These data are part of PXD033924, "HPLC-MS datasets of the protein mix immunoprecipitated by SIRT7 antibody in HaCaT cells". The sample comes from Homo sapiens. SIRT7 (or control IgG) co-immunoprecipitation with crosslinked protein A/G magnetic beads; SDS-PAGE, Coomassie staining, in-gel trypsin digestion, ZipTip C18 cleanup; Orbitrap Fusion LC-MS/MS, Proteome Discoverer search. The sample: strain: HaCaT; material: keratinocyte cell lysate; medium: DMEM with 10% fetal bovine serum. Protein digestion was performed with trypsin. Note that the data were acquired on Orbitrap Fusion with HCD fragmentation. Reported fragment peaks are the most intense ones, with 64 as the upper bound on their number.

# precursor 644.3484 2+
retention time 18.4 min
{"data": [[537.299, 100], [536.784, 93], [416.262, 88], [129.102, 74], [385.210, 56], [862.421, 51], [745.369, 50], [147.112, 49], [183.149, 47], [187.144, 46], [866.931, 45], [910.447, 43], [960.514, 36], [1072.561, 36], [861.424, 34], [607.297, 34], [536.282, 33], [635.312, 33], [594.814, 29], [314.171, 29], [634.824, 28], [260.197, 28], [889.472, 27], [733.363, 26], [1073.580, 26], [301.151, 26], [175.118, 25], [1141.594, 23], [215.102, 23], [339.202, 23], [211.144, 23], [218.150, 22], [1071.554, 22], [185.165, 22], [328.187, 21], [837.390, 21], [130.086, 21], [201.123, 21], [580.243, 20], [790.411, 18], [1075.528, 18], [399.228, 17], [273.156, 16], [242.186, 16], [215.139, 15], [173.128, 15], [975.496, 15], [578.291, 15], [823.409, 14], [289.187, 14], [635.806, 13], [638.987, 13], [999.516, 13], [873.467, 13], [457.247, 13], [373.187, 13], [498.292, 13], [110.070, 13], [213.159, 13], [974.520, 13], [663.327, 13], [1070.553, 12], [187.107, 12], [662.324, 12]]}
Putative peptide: VDLAVTRDEAAK (prob. 99%)
Chemical formula: C54H94N16O20
Mass error: -0.6 ppm
Share of listed intensity explained: 32%
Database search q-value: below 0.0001
Source protein: RNA-binding protein 28 (RBM28, Q9NW13)
Precursor neutral mass: 1286.682 Da
Fragment ions:
  129.10 y(1)-H2O
  130.09 y(1)-NH3
  147.11 y(1)
  187.11 a(2)
  201.12 y(2)-NH3
  215.10 b(2)
  218.15 y(2)
  289.19 y(3)
  328.19 b(3)
  399.23 b(4)
  498.29 b(5)
  537.30 y(10)²⁺
  594.81 y(11)²⁺
  790.41 y(7)
  889.47 y(8)
  960.51 y(9)
  999.52 b(9)
  1070.55 b(10)
  1073.58 y(10)
  1141.59 b(11)